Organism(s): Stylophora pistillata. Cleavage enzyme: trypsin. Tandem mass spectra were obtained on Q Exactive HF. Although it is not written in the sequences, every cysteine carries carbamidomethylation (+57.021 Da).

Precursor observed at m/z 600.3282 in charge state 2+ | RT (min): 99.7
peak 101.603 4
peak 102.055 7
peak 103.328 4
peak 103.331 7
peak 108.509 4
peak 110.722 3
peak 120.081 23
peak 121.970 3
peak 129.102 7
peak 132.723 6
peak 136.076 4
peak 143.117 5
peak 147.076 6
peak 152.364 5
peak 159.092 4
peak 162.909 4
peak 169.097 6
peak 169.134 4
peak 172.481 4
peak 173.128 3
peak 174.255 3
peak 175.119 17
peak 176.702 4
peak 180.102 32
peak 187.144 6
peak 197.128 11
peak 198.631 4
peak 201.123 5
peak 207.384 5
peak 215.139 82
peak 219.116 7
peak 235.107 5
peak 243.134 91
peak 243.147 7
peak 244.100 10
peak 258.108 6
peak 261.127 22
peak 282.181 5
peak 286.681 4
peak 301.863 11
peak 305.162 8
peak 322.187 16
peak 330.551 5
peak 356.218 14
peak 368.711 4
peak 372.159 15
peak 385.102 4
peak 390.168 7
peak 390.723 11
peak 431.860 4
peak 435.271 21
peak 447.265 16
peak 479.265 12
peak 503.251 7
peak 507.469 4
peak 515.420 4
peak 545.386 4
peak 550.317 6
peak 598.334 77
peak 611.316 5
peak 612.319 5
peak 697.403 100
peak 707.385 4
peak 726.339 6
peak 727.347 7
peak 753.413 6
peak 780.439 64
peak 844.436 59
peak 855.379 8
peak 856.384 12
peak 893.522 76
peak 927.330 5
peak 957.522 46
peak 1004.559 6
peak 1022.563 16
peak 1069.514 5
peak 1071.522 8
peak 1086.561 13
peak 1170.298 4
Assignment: LEIM(+15.99)VYLFR (almost certain)
Modified residues: oxidation on M4
Mass error: -0.1 ppm
Matched intensity: 71%
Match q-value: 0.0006
Observed mass: 1198.642 Da
Peptide ends: one end was not made by the enzyme
Stretches of unproven order: none
Marked peaks: 102.055: imm E | 120.081: imm F | 136.076: imm Y | 175.119: y1 | 215.139: a2 | 243.134: b2 | 261.127: IM(+15.99) internal | 305.162: y2-17 | 322.187: y2 | 356.218: b3 | 372.159: EIM(+15.99)-18 internal | 390.168: EIM(+15.99) internal | 435.271: y3 | 447.265: y7-64^2+ | 479.265: y7^2+ | 503.251: b4 | 598.334: y4 | 697.403: y5 | 780.439: y6-64 | 844.436: y6 | 893.522: y7-64 | 957.522: y7 | 1022.563: y8-64 | 1086.561: y8